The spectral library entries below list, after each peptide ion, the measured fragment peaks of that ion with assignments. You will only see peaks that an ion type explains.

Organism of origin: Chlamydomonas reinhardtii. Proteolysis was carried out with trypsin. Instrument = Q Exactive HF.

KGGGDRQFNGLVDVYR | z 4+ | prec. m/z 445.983
m/z: 120.081; Int: 12 Imm-F
m/z: 136.075; Int: 4 Imm-Y
m/z: 158.092; Int: 3 y1-NH3
m/z: 175.119; Int: 13 y1
m/z: 321.157; Int: 9 y2-NH3
m/z: 338.182; Int: 16 y2
m/z: 423.712; Int: 5 b8^2
m/z: 437.252; Int: 31 y3
m/z: 480.737; Int: 10 b9^2
m/z: 500.733; Int: 21 b10-NH3^2
m/z: 509.245; Int: 42 b10^2
m/z: 552.279; Int: 100 y4
m/z: 565.788; Int: 7 b11^2
m/z: 651.347; Int: 49 y5
Conf.: 0.99

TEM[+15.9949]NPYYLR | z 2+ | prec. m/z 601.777
m/z: 136.076; Int: 6 Imm-Y
m/z: 158.092; Int: 2 y1-NH3
m/z: 175.119; Int: 13 y1
m/z: 203.103; Int: 5 a2
m/z: 231.097; Int: 4 b2
m/z: 288.202; Int: 3 y2
m/z: 424.186; Int: 2 int. PYY
m/z: 451.266; Int: 7 y3
m/z: 614.323; Int: 13 y4
m/z: 694.350; Int: 5 y5-NH3
m/z: 711.382; Int: 100 y5
m/z: 825.421; Int: 41 y6
m/z: 908.464; Int: 53 y7-CH4SO
Conf.: 0.99

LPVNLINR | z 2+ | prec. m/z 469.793
m/z: 169.134; Int: 8 int. PV-CO
m/z: 175.120; Int: 7 y1
m/z: 183.150; Int: 2 a2
m/z: 197.130; Int: 4 int. PV
m/z: 211.146; Int: 3 b2
m/z: 272.136; Int: 1 y2-NH3
m/z: 289.163; Int: 2 y2
m/z: 385.217; Int: 2 y3-NH3
m/z: 402.247; Int: 8 y3
m/z: 413.252; Int: 9 y7^2
m/z: 515.332; Int: 15 y4
m/z: 612.351; Int: 10 y5-NH3
m/z: 629.375; Int: 100 y5
m/z: 711.419; Int: 5 y6-NH3
m/z: 728.444; Int: 76 y6
m/z: 825.501; Int: 36 y7
Conf.: 0.99

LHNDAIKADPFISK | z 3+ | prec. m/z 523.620
m/z: 110.072; Int: 10 Imm-H
m/z: 120.081; Int: 8 Imm-F
m/z: 129.102; Int: 26 y1-H2O
m/z: 130.086; Int: 6 y1-NH3
m/z: 147.113; Int: 11 y1
m/z: 251.151; Int: 24 b2
m/z: 347.231; Int: 8 y3
m/z: 462.209; Int: 9 b4-H2O
m/z: 551.260; Int: 75 b5
m/z: 591.354; Int: 100 y5
m/z: 664.346; Int: 25 b6
m/z: 777.417; Int: 30 y7
Conf.: 0.99